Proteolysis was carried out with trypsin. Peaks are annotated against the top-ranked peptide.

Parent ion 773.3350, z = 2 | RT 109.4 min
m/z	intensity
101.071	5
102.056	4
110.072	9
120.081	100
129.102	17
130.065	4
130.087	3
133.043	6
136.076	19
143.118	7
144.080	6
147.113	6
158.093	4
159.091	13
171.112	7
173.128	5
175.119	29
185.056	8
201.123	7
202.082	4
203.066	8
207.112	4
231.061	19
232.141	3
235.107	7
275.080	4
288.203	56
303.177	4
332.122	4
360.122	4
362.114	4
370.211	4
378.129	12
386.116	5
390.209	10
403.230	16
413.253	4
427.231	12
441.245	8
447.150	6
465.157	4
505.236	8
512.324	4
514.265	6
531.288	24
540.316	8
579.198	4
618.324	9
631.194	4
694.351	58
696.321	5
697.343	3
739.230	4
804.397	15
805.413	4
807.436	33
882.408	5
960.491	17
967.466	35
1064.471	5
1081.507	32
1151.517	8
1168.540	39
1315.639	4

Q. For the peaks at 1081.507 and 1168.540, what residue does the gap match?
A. A residue mass of 87.032, that of serine (S), matches the observed gap of 87.033.

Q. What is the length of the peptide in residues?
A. Number of residues: 12.

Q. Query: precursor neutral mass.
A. Neutral mass: 1544.655 Da; formula: (m/z − 1.00728) × 2.

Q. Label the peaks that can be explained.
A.
y1 +R: 175.119
y2 +L: 288.203
y3 +D: 403.230
y4 +Q: 531.288
y5 +Y: 694.351
y6 +L: 807.436
y7 +C[+57.0215]: 967.466
y8 +N: 1081.507
y9 +S: 1168.540
b2 +DD: 231.061
b3 +F: 378.129
b4 +S: 465.157
b5 +N: 579.198
b6 +C[+57.0215]: 739.230
y1-17: 158.093
y4-17: 514.265
y9-17: 1151.517
b3-18: 360.122
b4-18: 447.150
a2: 203.066
int(SN): 202.082
int(FS-28): 207.112
int(FS): 235.107
int(NC[+57.0215]): 275.080
int(SNC[+57.0215]): 362.114
imm(Q): 101.071
imm(F): 120.081
imm(C(cam)): 133.043
imm(Y): 136.076

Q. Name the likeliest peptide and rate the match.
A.
  DDFSNC[+57.0215]LYQDLR, 99%

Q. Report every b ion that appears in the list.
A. b2, b3, b4, b5 and b6.

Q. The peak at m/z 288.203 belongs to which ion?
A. Assignment for m/z 288.203: y2, i.e. the last 2 residues (LR), charge 1+.